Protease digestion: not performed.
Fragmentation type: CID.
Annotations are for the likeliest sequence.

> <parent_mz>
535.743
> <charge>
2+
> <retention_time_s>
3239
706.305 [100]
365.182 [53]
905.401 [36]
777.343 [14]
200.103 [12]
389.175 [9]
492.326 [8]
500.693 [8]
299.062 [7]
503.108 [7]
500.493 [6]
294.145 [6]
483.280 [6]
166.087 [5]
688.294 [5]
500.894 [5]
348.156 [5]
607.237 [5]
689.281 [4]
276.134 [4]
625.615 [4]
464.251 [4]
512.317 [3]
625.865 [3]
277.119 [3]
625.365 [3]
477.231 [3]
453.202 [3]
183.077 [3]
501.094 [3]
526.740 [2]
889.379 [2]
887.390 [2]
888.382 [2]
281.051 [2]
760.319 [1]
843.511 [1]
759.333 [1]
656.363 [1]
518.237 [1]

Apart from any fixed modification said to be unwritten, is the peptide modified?
No.

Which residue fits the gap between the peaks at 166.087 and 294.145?
The difference is 128.058, which corresponds to glutamine (Q), residue mass 128.059.

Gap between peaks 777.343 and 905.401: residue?
The two peaks differ by 128.058; this matches glutamine (Q), residue mass 128.059.

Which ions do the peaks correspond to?
y1 +F (166.09) | y2 +Q (294.15) | y3 +A (365.18) | y4 +V (464.25) | b5 (607.24) | b6 +V (706.31) | b7 +A (777.34) | b8 +Q (905.40) | y2-H2O (276.13) | y2-NH3 (277.12) | y3-NH3 (348.16) | b6-H2O (688.29) | b6-NH3 (689.28) | b7-H2O (759.33) | b7-NH3 (760.32) | b8-H2O (887.39) | b8-NH3 (888.38) | precursor-H2O^2+ (526.74) | int. AQ (200.10)

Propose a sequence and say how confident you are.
{"QYDEAVAQF": 0.99}